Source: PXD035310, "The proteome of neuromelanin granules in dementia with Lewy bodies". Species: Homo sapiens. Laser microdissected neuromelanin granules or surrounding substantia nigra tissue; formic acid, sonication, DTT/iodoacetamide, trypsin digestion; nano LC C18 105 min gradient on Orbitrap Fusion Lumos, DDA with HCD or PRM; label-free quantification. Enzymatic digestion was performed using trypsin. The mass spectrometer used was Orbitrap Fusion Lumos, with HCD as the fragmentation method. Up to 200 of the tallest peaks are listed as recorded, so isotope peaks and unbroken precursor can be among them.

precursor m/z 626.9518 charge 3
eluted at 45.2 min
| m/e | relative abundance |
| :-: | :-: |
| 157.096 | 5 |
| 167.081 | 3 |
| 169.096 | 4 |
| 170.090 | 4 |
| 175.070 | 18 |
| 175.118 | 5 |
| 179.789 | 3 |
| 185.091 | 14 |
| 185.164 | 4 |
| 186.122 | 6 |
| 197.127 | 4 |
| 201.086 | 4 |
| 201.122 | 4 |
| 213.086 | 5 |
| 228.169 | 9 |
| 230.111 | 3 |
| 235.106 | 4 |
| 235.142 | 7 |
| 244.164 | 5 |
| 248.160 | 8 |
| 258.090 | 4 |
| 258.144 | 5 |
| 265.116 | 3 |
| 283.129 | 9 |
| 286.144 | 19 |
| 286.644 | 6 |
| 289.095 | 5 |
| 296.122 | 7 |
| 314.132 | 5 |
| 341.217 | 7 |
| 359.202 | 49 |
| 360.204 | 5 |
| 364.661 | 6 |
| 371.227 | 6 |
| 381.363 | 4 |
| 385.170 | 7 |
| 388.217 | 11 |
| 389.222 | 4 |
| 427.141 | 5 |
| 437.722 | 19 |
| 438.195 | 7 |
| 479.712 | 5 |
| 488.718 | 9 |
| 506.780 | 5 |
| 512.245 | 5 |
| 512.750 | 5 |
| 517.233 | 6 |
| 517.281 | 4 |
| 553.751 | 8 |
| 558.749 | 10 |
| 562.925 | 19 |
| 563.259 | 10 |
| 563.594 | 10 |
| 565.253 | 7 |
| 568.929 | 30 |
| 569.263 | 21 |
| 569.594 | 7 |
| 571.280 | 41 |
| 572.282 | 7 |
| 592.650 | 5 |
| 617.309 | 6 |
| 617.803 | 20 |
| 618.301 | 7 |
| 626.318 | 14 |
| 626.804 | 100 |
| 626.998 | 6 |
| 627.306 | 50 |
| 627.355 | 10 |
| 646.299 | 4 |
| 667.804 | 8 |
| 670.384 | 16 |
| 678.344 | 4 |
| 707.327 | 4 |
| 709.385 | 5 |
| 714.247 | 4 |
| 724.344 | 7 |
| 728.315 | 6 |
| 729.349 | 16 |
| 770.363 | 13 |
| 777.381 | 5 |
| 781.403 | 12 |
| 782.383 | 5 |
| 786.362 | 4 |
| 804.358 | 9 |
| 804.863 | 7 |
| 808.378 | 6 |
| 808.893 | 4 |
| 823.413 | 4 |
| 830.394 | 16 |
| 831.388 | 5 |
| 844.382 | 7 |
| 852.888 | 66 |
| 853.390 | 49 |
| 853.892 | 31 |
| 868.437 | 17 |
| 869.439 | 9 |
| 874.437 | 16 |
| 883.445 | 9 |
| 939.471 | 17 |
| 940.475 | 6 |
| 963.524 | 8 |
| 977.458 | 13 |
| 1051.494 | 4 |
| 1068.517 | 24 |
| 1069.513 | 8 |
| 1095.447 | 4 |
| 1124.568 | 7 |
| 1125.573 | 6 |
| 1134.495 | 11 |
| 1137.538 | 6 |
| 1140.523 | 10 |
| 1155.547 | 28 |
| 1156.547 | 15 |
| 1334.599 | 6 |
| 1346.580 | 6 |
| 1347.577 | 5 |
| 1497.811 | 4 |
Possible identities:
  SSPC[Carbamidomethyl]IH[Carbamidomethyl]YFTGTPDPSR (high, 90%)
Mods: carbamidomethylation on C4 and carbamidomethylation on H6; Calculated monoisotopic mass: 1877.8366 Da; Precursor mass error: -1.6 ppm; Backbone bonds with an ion: 11 of 15; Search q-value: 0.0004; Source protein: Secernin-1 (SCRN1, Q12765); Species: Homo sapiens; Neutral mass: 1877.834 Da
Identified fragments: y14 2+ 852.888, y3 359.202, y14 2+ iso1 853.390, y5 571.280, y14 2+ iso2 853.892, y14 3+ 568.929, y14 3+ iso1 569.263, y5 2+ 286.144, b2 175.070, y8 830.394, y7 729.349, y9 977.458, y10 1140.523, y13 2+ 804.358, y11 2+ 667.804, int(TPD-H2O) 296.122, y5 iso1 572.282, y12 2+ 724.344, y14-NH3 2+ 844.382, int(PC[Carbamidomethyl]IH[Carbamidomethyl]) 565.253, y14 3+ iso2 569.594, y13 2+ iso1 804.863, int(IH[Carbamidomethyl]YF) 618.301, y5 2+ iso1 286.644, int(PC[Carbamidomethyl]IH[Carbamidomethyl]Y) 728.315, y11 1334.599, int(TPD) 314.132, y1 175.118, y3 iso1 360.204